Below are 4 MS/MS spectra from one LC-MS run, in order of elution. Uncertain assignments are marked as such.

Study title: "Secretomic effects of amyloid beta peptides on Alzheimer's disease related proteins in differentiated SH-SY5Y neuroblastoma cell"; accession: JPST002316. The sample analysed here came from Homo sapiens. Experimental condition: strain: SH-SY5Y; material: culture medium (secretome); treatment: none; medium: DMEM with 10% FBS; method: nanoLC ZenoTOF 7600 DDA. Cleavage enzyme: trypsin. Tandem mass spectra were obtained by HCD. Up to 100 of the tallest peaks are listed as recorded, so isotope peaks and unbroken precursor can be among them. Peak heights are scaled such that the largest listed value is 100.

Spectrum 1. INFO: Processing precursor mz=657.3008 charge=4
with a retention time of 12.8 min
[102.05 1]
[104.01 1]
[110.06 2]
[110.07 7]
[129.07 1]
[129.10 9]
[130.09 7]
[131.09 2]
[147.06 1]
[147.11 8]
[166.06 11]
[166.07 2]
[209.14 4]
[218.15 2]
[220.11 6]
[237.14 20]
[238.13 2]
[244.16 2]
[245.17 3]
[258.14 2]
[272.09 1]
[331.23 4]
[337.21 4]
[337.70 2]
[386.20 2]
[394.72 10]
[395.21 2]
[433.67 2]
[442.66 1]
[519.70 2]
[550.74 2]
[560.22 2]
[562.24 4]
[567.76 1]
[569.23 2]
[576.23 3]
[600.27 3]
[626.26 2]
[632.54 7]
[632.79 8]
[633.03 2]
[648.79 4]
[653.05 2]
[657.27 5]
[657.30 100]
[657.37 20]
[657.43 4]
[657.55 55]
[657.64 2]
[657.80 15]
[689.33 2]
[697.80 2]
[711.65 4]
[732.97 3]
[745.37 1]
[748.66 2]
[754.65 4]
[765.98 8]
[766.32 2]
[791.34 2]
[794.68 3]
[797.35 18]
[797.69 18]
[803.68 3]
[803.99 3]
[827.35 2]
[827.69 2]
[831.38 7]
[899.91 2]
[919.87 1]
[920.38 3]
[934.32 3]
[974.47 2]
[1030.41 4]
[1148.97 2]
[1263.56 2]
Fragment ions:
* 110.07 = imm. H
* 129.10 = y1-H2O
* 130.09 = y1-NH3
* 147.11 = y1
* 209.14 = a2
* 218.15 = y2
* 237.14 = b2
* 331.23 = y3
* 337.21 = y6 2+
* 386.20 = y7-NH3 2+
* 394.72 = y7 2+
* 560.22 = b9-H2O 2+
* 567.76 = y10 2+
* 569.23 = b9 2+
* 600.27 = y16 3+
* 653.05 = prec-NH3 4+
* 657.30 = prec 4+
* 657.55 = prec 4+ iso1
* 657.80 = prec 4+ iso2
* 745.37 = y13 2+
* 754.65 = y19 3+
* 765.98 = b19 3+
* 766.32 = b19 3+ iso1
* 797.35 = y20 3+
* 797.69 = y20 3+ iso1
* 803.68 = b20 3+
* 827.35 = b21 3+
* 831.38 = y15 2+
* 899.91 = y16 2+
* 919.87 = b15 2+
* 920.38 = b15 2+ iso1
* 974.47 = y9
* 1263.56 = y11
Possible sequences:
#1 VHKE[Methyl]C[Carbamidomethyl]C[Carbamidomethyl]HGDLLEC[Carbamidomethyl]ADDRADLAK (toss-up, 60%)
#2 VHK[Methyl]EC[Carbamidomethyl]C[Carbamidomethyl]HGDLLEC[Carbamidomethyl]ADDRADLAK (long shot, 30%)
Positional isomers that this scan does not fully resolve.

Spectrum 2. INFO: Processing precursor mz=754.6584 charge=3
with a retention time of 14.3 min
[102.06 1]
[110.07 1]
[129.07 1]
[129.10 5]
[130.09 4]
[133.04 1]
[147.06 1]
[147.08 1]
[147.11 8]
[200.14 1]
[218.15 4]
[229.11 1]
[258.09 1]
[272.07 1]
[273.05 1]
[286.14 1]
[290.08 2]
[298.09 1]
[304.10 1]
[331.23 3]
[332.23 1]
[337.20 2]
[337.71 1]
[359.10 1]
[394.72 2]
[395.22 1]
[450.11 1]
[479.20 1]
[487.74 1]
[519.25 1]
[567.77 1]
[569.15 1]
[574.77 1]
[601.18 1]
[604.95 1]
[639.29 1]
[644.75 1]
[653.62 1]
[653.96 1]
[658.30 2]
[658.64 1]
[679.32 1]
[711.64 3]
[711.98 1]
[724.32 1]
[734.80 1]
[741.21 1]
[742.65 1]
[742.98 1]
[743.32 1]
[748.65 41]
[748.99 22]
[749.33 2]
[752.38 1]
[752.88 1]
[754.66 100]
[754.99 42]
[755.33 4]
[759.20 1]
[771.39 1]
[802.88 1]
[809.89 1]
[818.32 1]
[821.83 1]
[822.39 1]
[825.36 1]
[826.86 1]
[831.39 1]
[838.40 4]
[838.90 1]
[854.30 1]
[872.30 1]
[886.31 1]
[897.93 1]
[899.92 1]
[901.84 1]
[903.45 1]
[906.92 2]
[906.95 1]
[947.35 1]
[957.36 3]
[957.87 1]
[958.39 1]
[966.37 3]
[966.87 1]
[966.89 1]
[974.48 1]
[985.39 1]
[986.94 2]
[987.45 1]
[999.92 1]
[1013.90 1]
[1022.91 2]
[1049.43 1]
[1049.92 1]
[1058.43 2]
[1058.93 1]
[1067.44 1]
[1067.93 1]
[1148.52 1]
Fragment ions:
* 102.06 = a1
* 110.07 = imm. H
* 129.10 = y1-H2O
* 130.09 = y1-NH3
* 133.04 = imm. C(cam)
* 147.11 = y1
* 218.15 = y2
* 272.07 = b2-H2O
* 286.14 = int. GDL
* 290.08 = b2
* 304.10 = int. EC[Propionamide]
* 331.23 = y3
* 337.20 = y6 2+
* 337.71 = y6 2+ iso1
* 394.72 = y7 2+
* 450.11 = b3
* 487.74 = y9 2+
* 569.15 = b4-H2O
* 574.77 = y10 2+
* 604.95 = y16 3+
* 639.29 = y11 2+
* 644.75 = b10 2+
* 658.30 = y17 3+
* 711.64 = y18 3+
* 711.98 = y18 3+ iso1
* 741.21 = b6-H2O
* 748.65 = prec-H2O 3+
* 748.99 = prec-H2O 3+ iso1
* 749.33 = prec-H2O 3+ iso2
* 752.38 = y13 2+
* 752.88 = y13 2+ iso1
* 754.66 = prec 3+
* 754.99 = prec 3+ iso1
* 755.33 = prec 3+ iso2
* 771.39 = y7-NH3
* 809.89 = y14 2+
* 838.40 = y15 2+
* 838.90 = y15 2+ iso1
* 854.30 = b7-H2O
* 872.30 = b7
* 897.93 = y16-H2O 2+
* 903.45 = y8
* 906.92 = y16 2+
* 957.36 = b16-H2O 2+
* 966.37 = b16 2+
* 966.87 = b16 2+ iso1
* 974.48 = y9
* 985.39 = b8
* 986.94 = y17 2+
* 987.45 = y17 2+ iso1
* 1013.90 = b17-H2O 2+
* 1022.91 = b17 2+
* 1049.43 = b18-H2O 2+
* 1049.92 = b18-H2O 2+ iso1
* 1058.43 = b18 2+
* 1058.93 = b18 2+ iso1
* 1148.52 = y10
Possible sequences:
#1 EC[Carbamidomethyl]C[Carbamidomethyl]HGDLLEC[Propionamide]ADDRADLAK (very likely, 90%)

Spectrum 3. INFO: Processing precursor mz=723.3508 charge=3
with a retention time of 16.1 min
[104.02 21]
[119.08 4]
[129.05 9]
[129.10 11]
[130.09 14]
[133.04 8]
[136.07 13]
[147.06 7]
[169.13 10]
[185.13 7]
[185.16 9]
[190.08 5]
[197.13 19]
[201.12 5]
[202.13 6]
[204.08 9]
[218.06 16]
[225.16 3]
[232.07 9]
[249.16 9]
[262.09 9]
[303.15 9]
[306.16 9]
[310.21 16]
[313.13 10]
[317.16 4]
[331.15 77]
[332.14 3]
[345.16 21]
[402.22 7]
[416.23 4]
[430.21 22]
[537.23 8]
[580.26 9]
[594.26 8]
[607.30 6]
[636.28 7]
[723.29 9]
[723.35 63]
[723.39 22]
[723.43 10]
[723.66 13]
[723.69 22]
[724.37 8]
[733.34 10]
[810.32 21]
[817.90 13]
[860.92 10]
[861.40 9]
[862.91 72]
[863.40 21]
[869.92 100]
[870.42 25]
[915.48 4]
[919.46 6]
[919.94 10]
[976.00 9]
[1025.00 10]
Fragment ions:
* 129.10 = y1-H2O
* 130.09 = y1-NH3
* 133.04 = a1
* 136.07 = imm. Y
* 185.13 = int. LA
* 197.13 = int. VP
* 218.06 = b2
* 303.15 = a3
* 310.21 = int. LVP
* 313.13 = b3-H2O
* 331.15 = b3
* 430.21 = b4
* 537.23 = y4
* 594.26 = y5
* 860.92 = y15-H2O 2+
* 861.40 = y15-NH3 2+
* 869.92 = y15 2+
* 870.42 = y15 2+ iso1
* 919.46 = y16 2+
* 976.00 = y17 2+
Possible sequences:
#1 C[Carbamidomethyl]GLVPVLAENYKTEGE[Methyl]SC[Carbamidomethyl]K (long shot, 30%)
#2 C[Carbamidomethyl]GLVPVLAE[Methyl]NYKTEGESC[Carbamidomethyl]K (long shot, 5%)
#3 none of these (likely, 65%)
Positional isomers that this scan does not fully resolve.

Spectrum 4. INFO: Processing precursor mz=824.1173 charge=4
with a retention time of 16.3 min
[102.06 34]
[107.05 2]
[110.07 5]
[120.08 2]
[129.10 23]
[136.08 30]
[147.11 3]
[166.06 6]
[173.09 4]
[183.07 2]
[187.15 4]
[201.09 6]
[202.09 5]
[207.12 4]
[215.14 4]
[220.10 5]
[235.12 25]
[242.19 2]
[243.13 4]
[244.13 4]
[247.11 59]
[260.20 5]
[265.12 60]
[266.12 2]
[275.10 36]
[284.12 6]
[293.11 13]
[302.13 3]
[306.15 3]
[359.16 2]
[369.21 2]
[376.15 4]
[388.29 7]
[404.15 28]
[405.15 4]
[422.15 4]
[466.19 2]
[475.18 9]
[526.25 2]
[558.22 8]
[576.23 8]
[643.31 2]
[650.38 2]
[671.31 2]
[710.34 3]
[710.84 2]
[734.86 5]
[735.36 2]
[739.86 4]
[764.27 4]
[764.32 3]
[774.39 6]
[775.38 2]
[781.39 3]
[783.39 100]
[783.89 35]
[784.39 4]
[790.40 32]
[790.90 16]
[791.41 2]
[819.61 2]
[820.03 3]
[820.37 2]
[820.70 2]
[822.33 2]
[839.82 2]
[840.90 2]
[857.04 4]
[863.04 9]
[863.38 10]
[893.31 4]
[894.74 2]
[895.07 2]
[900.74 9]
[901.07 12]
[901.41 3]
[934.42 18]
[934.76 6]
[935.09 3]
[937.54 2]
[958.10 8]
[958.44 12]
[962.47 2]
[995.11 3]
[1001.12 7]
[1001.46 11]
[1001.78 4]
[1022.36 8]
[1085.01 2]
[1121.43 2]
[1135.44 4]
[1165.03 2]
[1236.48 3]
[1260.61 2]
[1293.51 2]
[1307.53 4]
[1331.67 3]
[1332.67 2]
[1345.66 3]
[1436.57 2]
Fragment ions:
* 102.06 = a1
* 110.07 = imm. H
* 120.08 = imm. F
* 129.10 = y1-H2O
* 136.08 = imm. Y
* 147.11 = y1
* 173.09 = int. AT
* 183.07 = int. EA-H2O
* 187.15 = int. TL-CO
* 201.09 = int. EA
* 207.12 = int. PH-CO
* 215.14 = int. TL
* 235.12 = int. PH
* 242.19 = y2-H2O
* 243.13 = int. LE
* 244.13 = int. KD
* 260.20 = y2
* 265.12 = a2
* 266.12 = a2 iso1
* 275.10 = b2-H2O
* 284.12 = int. EAT-H2O
* 293.11 = b2
* 302.13 = int. EAT
* 306.15 = int. PHA
* 359.16 = int. KDD
* 388.29 = y3
* 404.15 = b3-H2O
* 405.15 = b3-H2O iso1
* 422.15 = b3
* 466.19 = int. PHAC[Carbamidomethyl]
* 475.18 = b4-H2O
* 576.23 = b5-H2O
* 650.38 = y5
* 734.86 = y12 2+
* 735.36 = y12 2+ iso1
* 774.39 = y13-H2O 2+
* 783.39 = y13 2+
* 783.89 = y13 2+ iso1
* 784.39 = y13 2+ iso2
* 819.61 = prec-H2O 4+
* 820.03 = y20 3+
* 820.37 = y20 3+ iso1
* 840.90 = y14 2+
* 863.04 = y21 3+
* 863.38 = y21 3+ iso1
* 900.74 = y22 3+
* 901.07 = y22 3+ iso1
* 901.41 = y22 3+ iso2
* 934.42 = y23 3+
* 934.76 = y23 3+ iso1
* 935.09 = y23 3+ iso2
* 937.54 = y8
* 958.10 = y24 3+
* 958.44 = y24 3+ iso1
* 962.47 = y16 2+
* 1001.12 = y25 3+
* 1001.46 = y25 3+ iso1
* 1085.01 = y18 2+
* 1165.03 = y19 2+
* 1260.61 = y10
* 1331.67 = y11
* 1332.67 = y11 iso1
Possible sequences:
#1 EYEATLEEC[Carbamidomethyl]C[Propionamide]AKDDPHAC[Carbamidomethyl]YSTVFDKLK (likely, 70%)
#2 none of these (long shot, 30%)